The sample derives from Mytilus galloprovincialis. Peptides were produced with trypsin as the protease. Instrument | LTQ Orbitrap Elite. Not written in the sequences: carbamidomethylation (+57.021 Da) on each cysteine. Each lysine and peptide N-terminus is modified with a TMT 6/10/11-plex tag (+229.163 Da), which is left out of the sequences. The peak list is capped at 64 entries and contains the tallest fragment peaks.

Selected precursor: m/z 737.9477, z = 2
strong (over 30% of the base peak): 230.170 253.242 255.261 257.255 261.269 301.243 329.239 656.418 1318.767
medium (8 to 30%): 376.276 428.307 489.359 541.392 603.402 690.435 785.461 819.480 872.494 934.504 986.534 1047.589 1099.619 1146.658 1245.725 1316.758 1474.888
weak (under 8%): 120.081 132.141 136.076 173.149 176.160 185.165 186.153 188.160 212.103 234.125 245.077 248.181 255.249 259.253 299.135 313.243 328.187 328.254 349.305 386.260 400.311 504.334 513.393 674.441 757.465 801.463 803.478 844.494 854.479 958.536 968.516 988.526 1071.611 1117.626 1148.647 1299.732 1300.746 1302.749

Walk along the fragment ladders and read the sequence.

Precursor (2+) at m/z 737.9477: neutral mass 1473.881 Da.

The y ladder begins at 19.018 (water plus a proton) and is read from the C-terminus:
y1 376.276: +357.258 = K(+229.16)
y2 489.359: +113.083 = L/I
y3 603.402: +114.043 = N
y4 690.435: +87.033 = S
y5 819.480: +129.045 = E
y6 934.504: +115.024 = D
y7 1047.589: +113.085 = L/I
y8 1146.658: +99.069 = V
Last y ion to MH+: 328.23 = V with the terminal +229.16

b series, reading in from the N-terminus, initial value a proton (1.007):
b1 329.239: +328.232 = V with the terminal +229.16
b2 428.307: +99.068 = V
b3 541.392: +113.085 = L/I
b4 656.418: +115.026 = D
b5 785.461: +129.043 = E
b6 872.494: +87.033 = S
b7 986.534: +114.040 = N
b8 1099.619: +113.085 = L/I
The gap from the last b ion to the whole peptide (MH+, less water) is 357.26, which corresponds to K(+229.16)

The match is VVIDESNIK (calculated mass 1473.881 Da). The mass differences alone cannot distinguish L from I.

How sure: very high, 99%
Peak identities: tag ion = 230.170, b1+ = 329.239, b4+ = 656.418, a1+ = 301.243, b2+ = 428.307, y1+ = 376.276, y6+ = 934.504, b7+ = 986.534, y8+ = 1146.658, y5+ = 819.480, y7+ = 1047.589, b5+ = 785.461, y4+ = 690.435, b6+ = 872.494, b3+ = 541.392, p+ = 1474.888, b8+ = 1099.619, y2+ = 489.359, y3+ = 603.402, a2+ = 400.311, a7+ = 958.536, a6+ = 844.494, a5+ = 757.465, y5-H2O+ = 801.463, internal VID = 328.187, b6-H2O+ = 854.479, a3+ = 513.393